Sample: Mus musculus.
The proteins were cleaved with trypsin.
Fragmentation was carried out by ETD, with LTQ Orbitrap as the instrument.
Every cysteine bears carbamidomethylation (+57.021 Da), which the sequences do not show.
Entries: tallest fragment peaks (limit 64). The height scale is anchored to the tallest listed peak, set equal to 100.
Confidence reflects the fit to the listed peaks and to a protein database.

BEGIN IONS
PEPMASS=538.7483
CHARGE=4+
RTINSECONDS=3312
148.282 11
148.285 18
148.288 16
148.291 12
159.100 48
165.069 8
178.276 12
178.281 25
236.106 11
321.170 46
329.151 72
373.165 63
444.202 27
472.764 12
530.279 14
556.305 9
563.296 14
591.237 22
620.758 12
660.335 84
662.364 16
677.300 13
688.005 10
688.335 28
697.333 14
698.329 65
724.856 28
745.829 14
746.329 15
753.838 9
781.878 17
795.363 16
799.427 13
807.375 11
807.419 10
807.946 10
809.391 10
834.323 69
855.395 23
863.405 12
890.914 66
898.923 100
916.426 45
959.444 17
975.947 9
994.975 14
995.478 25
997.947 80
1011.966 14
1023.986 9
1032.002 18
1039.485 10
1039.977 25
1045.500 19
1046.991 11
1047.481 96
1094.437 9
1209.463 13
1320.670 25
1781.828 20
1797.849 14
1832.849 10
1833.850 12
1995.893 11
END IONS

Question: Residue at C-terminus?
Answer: R, that is, arginine.

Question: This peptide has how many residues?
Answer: Its length is 18 residues.

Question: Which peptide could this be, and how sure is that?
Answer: M(ox)AHAM(ox)NEYPDSCAVLVRR, almost certain, 99%

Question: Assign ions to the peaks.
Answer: {"z1 +R": 159.100, "z8^2+": 472.764, "z9^2+ +D": 530.279, "z11^2+ +YP": 660.335, "z12^2+ +E": 724.856, "z13^2+ +N": 781.878, "z14^2+ +M(ox)": 855.395, "z15^2+ +A": 890.914, "z16^2+ +H": 959.444, "c1 +M(ox)": 165.069, "c2 +A": 236.106, "c3 +H": 373.165, "c4 +A": 444.202, "c5 +M(ox)": 591.237, "c7 +NE": 834.323, "c9 +YP": 1094.437, "c10 +D": 1209.463, "c17^2+": 997.947, "z11+1": 1320.670, "z15+1": 1781.828}

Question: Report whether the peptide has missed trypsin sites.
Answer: 1, namely after R17.

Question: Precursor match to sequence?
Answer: theoretical_mz=538.7488; error=-0.9 ppm.

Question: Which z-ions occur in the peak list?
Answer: z1, z8, z9, z11, z12, z13, z14, z15 and z16.

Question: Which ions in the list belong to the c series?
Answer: c1, c2, c3, c4, c5, c7, c9, c10 and c17.